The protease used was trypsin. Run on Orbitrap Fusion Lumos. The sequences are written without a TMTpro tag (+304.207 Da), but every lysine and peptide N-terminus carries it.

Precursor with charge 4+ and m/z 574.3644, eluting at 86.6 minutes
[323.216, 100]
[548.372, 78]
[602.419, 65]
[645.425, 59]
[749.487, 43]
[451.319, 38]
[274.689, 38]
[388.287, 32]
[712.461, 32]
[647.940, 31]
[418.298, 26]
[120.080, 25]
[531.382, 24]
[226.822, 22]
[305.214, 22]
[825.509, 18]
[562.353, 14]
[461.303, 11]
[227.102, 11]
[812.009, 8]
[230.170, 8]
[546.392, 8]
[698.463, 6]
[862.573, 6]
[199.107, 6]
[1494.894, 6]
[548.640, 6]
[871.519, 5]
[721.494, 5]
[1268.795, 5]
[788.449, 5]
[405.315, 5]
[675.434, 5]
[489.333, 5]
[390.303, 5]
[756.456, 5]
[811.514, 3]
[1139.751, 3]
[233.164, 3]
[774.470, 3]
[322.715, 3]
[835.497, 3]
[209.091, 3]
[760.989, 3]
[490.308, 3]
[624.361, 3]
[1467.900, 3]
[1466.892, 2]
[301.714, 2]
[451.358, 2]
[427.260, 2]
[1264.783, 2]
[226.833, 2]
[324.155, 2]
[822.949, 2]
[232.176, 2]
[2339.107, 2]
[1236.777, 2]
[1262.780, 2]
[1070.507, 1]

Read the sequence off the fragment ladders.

Neutral precursor mass: 2293.428 Da, from m/z 574.3644 at charge 4+.

Starting from water plus a proton (19.018), the y series reads from the C-terminus:
y1 451.319: +432.301 = K(+304.21)
y2 548.372: +97.053 = P
y3 645.425: +97.053 = P
y4 774.470: +129.045 = E
y5 871.519: +97.049 = P
The gap from the last y ion to the whole peptide (MH+) is 1422.92, which corresponds to residues left unassigned

The b-ion series, read from the N-terminus, with a start of 1.007 (one proton):
b1 418.298: +417.291 = L/I with the terminal +304.21
b2 531.382: +113.084 = L/I
b3 602.419: +71.037 = A
b4 749.487: +147.068 = F
b5 862.573: +113.086 = L/I

Between the cleavages of b 862.573 and y 871.519, by the precursor mass: 561.35 = possibly E + K(+304.21) (order not shown)

So far the sequence reads LLAFL<gap 561.35>PEPPK, with masses in place of the unread parts. L = Leu or Ile.

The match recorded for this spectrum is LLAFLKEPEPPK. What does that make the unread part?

561.35: K(tmtpro)E, 561.345 by calculation
Total: 2293.423 Da calculated, 2293.428 Da from the precursor.

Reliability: 0.99
Ion assignments: y3++ = 323.216, y2 = 548.372, b3 = 602.419, y3 = 645.425, b4 = 749.487, y1 = 451.319, y2++ = 274.689, b7++ = 712.461, b6++ = 647.940, b1 = 418.298, Imm-F = 120.080, b2 = 531.382, cleaved tag = 305.214, b9++ = 825.509, int(KE) = 562.353, int(EP) = 227.102, int(LK) = 546.392, b5 = 862.573, int(EP-CO) = 199.107, y5 = 871.519, a4 = 721.494, int(KEPE) = 788.449, int(LKE) = 675.434, a1 = 390.303, y4-H2O = 756.456, y4 = 774.470, int(EP-H2O) = 209.091, b8++ = 760.989, y5-H2O++ = 427.260, int(PEP) = 324.155